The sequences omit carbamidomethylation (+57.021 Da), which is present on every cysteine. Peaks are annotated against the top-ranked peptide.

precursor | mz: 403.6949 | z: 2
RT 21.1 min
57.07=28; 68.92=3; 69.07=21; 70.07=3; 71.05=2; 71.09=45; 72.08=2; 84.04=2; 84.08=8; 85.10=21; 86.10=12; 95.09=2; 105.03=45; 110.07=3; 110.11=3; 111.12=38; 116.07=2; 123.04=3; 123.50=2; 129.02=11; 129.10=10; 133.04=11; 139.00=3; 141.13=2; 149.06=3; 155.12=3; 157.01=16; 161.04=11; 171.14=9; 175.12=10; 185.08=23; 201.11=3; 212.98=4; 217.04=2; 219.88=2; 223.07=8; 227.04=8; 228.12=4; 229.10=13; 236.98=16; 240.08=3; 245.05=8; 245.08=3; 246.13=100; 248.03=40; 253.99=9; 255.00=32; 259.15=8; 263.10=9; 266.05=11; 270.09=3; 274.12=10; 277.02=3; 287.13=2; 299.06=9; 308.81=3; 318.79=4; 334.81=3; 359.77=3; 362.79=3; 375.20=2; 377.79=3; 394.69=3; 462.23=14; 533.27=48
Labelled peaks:
m/z 175.12: y1 +R
m/z 375.20: y3 +AE
m/z 462.23: y4 +S
m/z 533.27: y5 +A
m/z 274.12: b2 +CI
m/z 287.13: y2-NH3
m/z 133.04: a1
m/z 246.13: a2
m/z 394.69: precursor-H2O(2+)
m/z 84.04: Imm-E-H2O
m/z 86.10: Imm-L/I
Best match: CIASAER - fairly high, 85%
Theoretical neutral mass: 805.3752 Da
Explained intensity: 29%
Precursor neutral mass: 805.375 Da
Residues whose order the peaks leave open: C1-I2, A5-E6

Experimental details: Organisms in this study: Leishmania tarentolae and Trypanosoma cruzi strain CL Brener. Protein digestion was performed with trypsin. Instrument = Q Exactive.